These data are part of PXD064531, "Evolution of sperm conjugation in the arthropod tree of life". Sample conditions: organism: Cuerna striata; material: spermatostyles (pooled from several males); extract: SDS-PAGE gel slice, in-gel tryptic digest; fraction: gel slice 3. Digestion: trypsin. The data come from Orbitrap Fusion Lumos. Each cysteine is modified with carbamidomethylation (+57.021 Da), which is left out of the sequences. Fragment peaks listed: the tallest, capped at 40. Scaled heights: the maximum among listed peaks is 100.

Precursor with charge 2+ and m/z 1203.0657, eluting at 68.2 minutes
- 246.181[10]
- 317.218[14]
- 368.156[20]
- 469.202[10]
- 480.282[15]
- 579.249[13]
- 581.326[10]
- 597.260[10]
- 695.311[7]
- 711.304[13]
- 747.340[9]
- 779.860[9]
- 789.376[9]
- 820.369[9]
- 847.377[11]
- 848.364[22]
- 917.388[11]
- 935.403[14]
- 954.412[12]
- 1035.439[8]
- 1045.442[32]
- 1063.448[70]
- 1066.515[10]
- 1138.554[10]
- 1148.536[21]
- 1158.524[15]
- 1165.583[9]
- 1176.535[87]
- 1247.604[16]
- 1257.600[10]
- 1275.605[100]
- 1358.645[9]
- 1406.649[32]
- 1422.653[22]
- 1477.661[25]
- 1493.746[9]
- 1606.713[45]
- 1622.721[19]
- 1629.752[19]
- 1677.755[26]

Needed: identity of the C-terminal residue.
K (lysine).

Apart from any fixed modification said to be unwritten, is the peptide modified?
Yes (oxidation on M12).

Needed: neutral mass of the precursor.
2404.117 Da, calculated as (m/z − 1.00728) × 2.

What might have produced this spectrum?
1. TEHTQNHSQIVM(+15.99)AEAMTYAVK (90%)
2. TEHTQNHSQIVMAEAM(+15.99)TYAVK (10%)
The peaks do not settle the modification site.

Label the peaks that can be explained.
y2 246.181
y3 317.218
y4 480.282
y5 581.326
b3 368.156
b4 469.202
b5 597.260
b6 711.304
b7 848.364
b8 935.403
b9 1063.448
b10 1176.535
b11 1275.605
b12 1422.653
b13++ 747.340
b14 1622.721
b15++ 847.377
y10-CH4SO 1066.515
y11-CH4SO 1165.583
b5-H2O 579.249
b8-H2O 917.388
b9-H2O 1045.442
b10-H2O 1158.524
b11-H2O 1257.600
b12-CH4SO 1358.645
b15-CH4SO 1629.752
b17-H2O++ 954.412
a7 820.369
a10 1148.536
a11 1247.604

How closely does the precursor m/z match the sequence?
The error is +0.7 ppm relative to the theoretical m/z of 1203.0648.

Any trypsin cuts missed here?
No site was missed.

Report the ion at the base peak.
What appears at m/z 1275.605 is b11, namely the first 11 residues (TEHTQNHSQIV), charge 1+.

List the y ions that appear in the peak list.
y2, y3, y4 and y5.